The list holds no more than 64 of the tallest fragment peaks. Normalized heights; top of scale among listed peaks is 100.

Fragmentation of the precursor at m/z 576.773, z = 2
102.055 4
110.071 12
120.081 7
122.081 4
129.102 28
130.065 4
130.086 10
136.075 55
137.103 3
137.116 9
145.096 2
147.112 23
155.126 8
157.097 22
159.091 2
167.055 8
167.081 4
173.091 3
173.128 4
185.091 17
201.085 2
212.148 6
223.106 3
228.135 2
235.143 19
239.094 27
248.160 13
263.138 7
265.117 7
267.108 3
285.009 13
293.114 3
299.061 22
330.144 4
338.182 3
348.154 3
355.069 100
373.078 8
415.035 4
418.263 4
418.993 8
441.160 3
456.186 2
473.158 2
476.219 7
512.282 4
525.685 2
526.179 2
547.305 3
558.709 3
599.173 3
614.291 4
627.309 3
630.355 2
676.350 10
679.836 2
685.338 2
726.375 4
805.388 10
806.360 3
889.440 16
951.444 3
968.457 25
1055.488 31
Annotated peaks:
imm E: 102.055
y(1)-H2O: 129.102
y(1)-NH3: 130.086
imm Y: 136.075
y(1): 147.112
a(2): 157.097
b(2)-H2O: 167.081
b(2): 185.091
y(2): 248.160
b(3)-H2O: 330.144
b(3): 348.154
y(4): 418.263
y(8)-NH3 2+: 476.219
y(5): 547.305
y(6): 676.350
y(7): 805.388
y(8): 968.457
y(9): 1055.488
Match: PSYQ[Deamidated]EEAVTK (confidence 0.99)
PTMs: deamidation on Q4; Elemental formula: C50H77N11O20; Species: Homo sapiens; Measured neutral mass: 1151.531 Da

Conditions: Sample: Homo sapiens. enzyme=trypsin. Frag. method: HCD.